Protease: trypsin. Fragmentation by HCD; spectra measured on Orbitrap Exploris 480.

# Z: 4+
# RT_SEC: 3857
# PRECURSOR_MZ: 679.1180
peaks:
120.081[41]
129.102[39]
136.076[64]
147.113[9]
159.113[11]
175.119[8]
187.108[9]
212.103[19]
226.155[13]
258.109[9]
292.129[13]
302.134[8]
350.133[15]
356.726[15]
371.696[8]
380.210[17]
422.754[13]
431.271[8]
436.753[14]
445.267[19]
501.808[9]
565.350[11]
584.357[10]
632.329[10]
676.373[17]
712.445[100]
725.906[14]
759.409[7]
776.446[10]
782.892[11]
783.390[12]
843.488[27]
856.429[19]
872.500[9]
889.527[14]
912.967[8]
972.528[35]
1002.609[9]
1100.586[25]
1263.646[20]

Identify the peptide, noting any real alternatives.
KPKPNPNLLFSDVYQEMPAQLRK (prob. 99%)

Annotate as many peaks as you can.
120.08: immonium F, 129.10: y1-18, 136.08: immonium Y, 147.11: y1, 212.10: int PN, 226.16: b2, 258.11: int QE, 292.13: int YQ, 302.13: int SDV, 350.13: int FSD, 356.73: y6(2+), 380.21: b7-17(2+), 436.75: b8-17(2+), 445.27: b8(2+), 501.81: b9(2+), 565.35: b5, 632.33: y10(2+), 676.37: b12(2+), 712.45: y6, 725.91: b13(2+), 759.41: b7-17, 776.45: b7, 782.89: y13(2+), 783.39: y13(2+)+i, 843.49: y7, 856.43: y14(2+), 872.50: b8-17, 889.53: b8, 912.97: y15(2+), 972.53: y8, 1002.61: b9, 1100.59: y9, 1263.65: y10